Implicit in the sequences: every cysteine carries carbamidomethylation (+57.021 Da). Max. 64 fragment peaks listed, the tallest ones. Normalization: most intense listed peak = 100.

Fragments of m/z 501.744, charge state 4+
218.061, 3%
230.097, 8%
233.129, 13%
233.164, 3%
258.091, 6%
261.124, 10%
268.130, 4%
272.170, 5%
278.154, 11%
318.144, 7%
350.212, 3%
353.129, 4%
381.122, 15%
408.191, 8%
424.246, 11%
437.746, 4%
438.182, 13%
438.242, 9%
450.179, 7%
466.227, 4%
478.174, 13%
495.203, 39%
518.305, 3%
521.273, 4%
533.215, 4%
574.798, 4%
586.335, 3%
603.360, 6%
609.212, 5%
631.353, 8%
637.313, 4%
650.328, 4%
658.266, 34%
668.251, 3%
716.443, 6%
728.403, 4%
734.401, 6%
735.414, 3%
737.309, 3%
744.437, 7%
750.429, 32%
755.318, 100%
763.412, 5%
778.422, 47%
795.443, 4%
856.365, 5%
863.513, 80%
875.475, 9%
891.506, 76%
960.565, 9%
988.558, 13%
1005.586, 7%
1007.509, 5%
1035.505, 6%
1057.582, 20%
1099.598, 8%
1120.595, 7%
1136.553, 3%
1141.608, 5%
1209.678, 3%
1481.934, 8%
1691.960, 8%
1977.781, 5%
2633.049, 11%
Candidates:
1. KGGKPYFIPCTPYGCMK (confident, 99%)
Modified residues: only the fixed ones; Explained intensity: 71%; From protein: C-1-tetrahydrofolate synthase, mitochondrial (MIS1, P09440); Neutral mass: 2002.947 Da; Order not shown by the fragments: K1-Y6, M16-K17
Matched peaks:
218.061, 3% (int. GC)
230.097, 8% (int. PC-CO)
233.129, 13% (?)
233.164, 3% (?)
258.091, 6% (int. PC)
261.124, 10% (y2-NH3)
268.130, 4% (?)
272.170, 5% (?)
278.154, 11% (y2)
318.144, 7% (int. PYG)
350.212, 3% (?)
353.129, 4% (?)
381.122, 15% (int. YGC)
408.191, 8% (int. PYF)
424.246, 11% (?)
437.746, 4% (b8-NH3++)
438.182, 13% (y3)
438.242, 9% (?)
450.179, 7% (?)
466.227, 4% (?)
478.174, 13% (y4-NH3)
495.203, 39% (y4)
518.305, 3% (?)
521.273, 4% (int. PYFI)
533.215, 4% (?)
574.798, 4% (b10++)
586.335, 3% (?)
603.360, 6% (a6)
609.212, 5% (int. PYGCM)
631.353, 8% (b6)
637.313, 4% (?)
650.328, 4% (?)
658.266, 34% (y5)
668.251, 3% (?)
716.443, 6% (?)
728.403, 4% (?)
734.401, 6% (?)
735.414, 3% (?)
737.309, 3% (?)
744.437, 7% (?)
750.429, 32% (a7)
755.318, 100% (y6)
763.412, 5% (?)
778.422, 47% (b7)
795.443, 4% (?)
856.365, 5% (y7)
863.513, 80% (a8)
875.475, 9% (?)
891.506, 76% (b8)
960.565, 9% (a9)
988.558, 13% (b9)
1005.586, 7% (?)
1007.509, 5% (?)
1035.505, 6% (?)
1057.582, 20% (?)
1099.598, 8% (?)
1120.595, 7% (?)
1136.553, 3% (?)
1141.608, 5% (?)
1209.678, 3% (?)
1481.934, 8% (?)
1691.960, 8% (?)
1977.781, 5% (?)
2633.049, 11% (?)

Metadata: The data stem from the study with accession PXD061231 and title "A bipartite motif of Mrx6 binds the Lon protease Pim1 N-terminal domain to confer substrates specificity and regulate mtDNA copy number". Taxonomy: Saccharomyces cerevisiae. Conditions of this sample: material: mitochondria. The proteins underwent trypsin digestion. These spectra were measured on impact II. The peak lists were processed by MaxQuant, which moves fragments of known charge to their 1+ m/z.